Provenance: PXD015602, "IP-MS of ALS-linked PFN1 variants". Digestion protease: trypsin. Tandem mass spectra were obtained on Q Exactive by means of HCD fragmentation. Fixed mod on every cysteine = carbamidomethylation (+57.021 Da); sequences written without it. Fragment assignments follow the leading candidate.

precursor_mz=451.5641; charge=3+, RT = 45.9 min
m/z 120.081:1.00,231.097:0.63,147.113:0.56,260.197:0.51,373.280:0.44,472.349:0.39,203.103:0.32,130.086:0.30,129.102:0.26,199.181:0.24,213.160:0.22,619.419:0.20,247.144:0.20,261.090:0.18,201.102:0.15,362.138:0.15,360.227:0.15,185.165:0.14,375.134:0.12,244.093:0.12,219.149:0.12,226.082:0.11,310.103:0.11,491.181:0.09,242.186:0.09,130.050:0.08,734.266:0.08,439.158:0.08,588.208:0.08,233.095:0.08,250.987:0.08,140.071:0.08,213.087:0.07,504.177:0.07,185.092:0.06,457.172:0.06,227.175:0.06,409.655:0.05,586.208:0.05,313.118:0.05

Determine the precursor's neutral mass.
First m/z − 1.00728, then × 3: 1351.670 Da.

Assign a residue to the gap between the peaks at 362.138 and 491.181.
The step is 129.043; glutamate (E) has residue mass 129.043 and matches it.

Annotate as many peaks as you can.
147.113 (y1 +K), 260.197 (y2 +I), 373.280 (y3 +L), 472.349 (y4 +V), 619.419 (y5 +F), 231.097 (b2 +TE), 362.138 (b3 +M), 491.181 (b4 +E), 734.266 (b6 +NE), 129.102 (y1-18), 130.086 (y1-17), 242.186 (y2-18), 213.087 (b2-18), 203.103 (a2), 185.165 (internal VL-28), 199.181 (internal LI-28), 213.160 (internal VL), 219.149 (internal FV-28), 226.082 (internal EN-18), 227.175 (internal LI), 233.095 (internal EM-28), 244.093 (internal EN), 247.144 (internal FV), 261.090 (internal EM), 360.227 (internal FVL), 375.134 (internal MEN), 504.177 (internal EMEN), 120.081 (imm F)

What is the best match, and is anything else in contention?
TEMENEFVLIK, 0.99

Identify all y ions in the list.
y1, y2, y3, y4 and y5.

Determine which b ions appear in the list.
b2, b3, b4 and b6.